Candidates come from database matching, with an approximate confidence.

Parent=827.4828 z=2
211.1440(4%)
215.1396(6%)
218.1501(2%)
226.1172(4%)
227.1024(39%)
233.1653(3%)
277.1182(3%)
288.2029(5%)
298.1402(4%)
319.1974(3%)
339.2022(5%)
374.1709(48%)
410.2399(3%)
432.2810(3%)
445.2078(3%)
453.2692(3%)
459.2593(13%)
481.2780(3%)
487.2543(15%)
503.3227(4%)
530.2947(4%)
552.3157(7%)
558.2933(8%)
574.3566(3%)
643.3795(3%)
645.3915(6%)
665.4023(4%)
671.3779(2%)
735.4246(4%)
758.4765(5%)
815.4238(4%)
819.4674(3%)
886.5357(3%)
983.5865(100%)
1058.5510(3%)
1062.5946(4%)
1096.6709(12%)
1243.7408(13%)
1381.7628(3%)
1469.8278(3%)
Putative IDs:
1. IAPEFLPQIAAALTAK (99%)
Mods: none | Molecular formula: C78H128N18O21 | Theoretical neutral mass: 1652.9501 Da | Error: +0.5 ppm | Protein match: Gamma-glutamyl phosphate reductase (proA, B1XLA4) | Stretches of unproven order: I1-A2, P3-E4, A15-K16
Peaks accounted for: 211.1440 is internal LP; 215.1396 is internal LT; 218.1501 is y2; 226.1172 is internal PQ; 227.1024 is internal PE; 277.1182 is internal EF; 298.1402 is internal APE; 319.1974 is y3; 339.2022 is internal LPQ; 374.1709 is internal PEF; 410.2399 is internal PQIA; 432.2810 is y4; 445.2078 is internal APEF; 481.2780 is internal PQIAA; 487.2543 is internal PEFL; 503.3227 is y5; 530.2947 is a5; 552.3157 is internal PQIAAA; 558.2933 is b5; 574.3566 is y6; 643.3795 is a6; 645.3915 is y7; 671.3779 is b6; 735.4246 is y14^2; 758.4765 is y8; 886.5357 is y9; 983.5865 is y10; 1062.5946 is b10-H2O; 1096.6709 is y11; 1243.7408 is y12; 1469.8278 is y14

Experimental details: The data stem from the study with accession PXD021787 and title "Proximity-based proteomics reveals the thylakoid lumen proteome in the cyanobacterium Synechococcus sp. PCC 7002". The study covers Synechococcus sp. and Picosynechococcus sp. PCC 7002. Sample conditions: strain: PCC 7002; material: cells; medium: A+ medium, 37 °C, continuous light; treatment: biotin-phenol 2.5 mM 30 min then H2O2 10 mM 1 min (APEX2 labelling); extract: streptavidin enrichment of biotinylated proteins, on-bead trypsin digest. The proteins underwent trypsin digestion. Data were collected on Q Exactive HF-X. Fragments with a clear isotope pattern were recalculated as singly charged ions.